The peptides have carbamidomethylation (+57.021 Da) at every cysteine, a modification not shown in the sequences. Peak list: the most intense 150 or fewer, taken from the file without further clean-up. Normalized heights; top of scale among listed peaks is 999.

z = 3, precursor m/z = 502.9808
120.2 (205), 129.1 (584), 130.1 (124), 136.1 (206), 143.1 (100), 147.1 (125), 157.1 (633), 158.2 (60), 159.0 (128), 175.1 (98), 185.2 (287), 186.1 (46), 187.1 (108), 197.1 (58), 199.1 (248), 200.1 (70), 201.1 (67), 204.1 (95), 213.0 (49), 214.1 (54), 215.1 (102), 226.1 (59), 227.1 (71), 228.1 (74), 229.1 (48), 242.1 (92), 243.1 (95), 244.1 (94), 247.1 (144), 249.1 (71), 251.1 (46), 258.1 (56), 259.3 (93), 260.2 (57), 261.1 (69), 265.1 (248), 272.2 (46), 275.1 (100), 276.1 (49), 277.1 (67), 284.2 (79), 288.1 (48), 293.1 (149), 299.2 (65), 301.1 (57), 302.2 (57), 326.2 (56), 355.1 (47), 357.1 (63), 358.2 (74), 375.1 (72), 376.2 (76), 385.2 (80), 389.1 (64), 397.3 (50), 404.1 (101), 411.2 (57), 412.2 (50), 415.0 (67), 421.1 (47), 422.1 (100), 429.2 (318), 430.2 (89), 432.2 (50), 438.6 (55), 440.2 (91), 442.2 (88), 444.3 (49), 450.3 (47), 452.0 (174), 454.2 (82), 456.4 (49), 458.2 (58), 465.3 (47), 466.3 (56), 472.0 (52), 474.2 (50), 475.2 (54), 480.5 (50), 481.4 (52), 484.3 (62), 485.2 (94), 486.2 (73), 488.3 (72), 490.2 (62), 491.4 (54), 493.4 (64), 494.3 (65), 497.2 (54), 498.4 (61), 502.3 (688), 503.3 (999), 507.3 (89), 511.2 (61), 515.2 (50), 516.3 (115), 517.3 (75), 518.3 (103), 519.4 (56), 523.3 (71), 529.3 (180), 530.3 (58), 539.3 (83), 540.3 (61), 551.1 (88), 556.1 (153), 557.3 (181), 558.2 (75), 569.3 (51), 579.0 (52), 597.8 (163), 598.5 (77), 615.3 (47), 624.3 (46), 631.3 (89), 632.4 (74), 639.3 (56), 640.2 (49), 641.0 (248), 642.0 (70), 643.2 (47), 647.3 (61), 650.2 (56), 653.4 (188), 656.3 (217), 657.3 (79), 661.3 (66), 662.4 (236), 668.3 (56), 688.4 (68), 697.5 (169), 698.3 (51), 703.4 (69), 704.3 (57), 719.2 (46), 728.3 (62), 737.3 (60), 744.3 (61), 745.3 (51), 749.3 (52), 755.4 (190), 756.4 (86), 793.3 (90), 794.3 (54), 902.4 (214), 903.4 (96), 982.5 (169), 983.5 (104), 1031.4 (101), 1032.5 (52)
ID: IIGIKPDLKPLDGK
Probability correct: 99%
Mods: none | Calculated monoisotopic mass: 1505.9181 Da | Precursor error: +1.6 ppm | Explained intensity: 17% | Bonds covered: 10 of 13 | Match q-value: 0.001
Annotated peaks: 129.1 (y(1)-H2O); 147.1 (y(1)); 199.1 (a(2)); 204.1 (y(2)); 227.1 (b(2)); 265.1 (y(5) 2+); 284.2 (b(3)); 397.3 (b(4)); 432.2 (y(4)); 529.3 (y(5)); 530.3 (y(5) iso1); 556.1 (y(10) 2+); 641.0 (y(12) 2+); 697.5 (y(13) 2+); 737.3 (b(7)); 982.5 (y(9)); 983.5 (y(9) iso1)

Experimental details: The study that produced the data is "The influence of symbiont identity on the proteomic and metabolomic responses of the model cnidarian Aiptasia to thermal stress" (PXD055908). Source species: Exaiptasia diaphana. Sample conditions: material: host tissue fraction (symbionts removed). The proteins were cleaved with trypsin. Precursors were fragmented using HCD; instrument: Orbitrap Fusion Lumos. The fragment scans are low resolution (about ±0.5 m/z).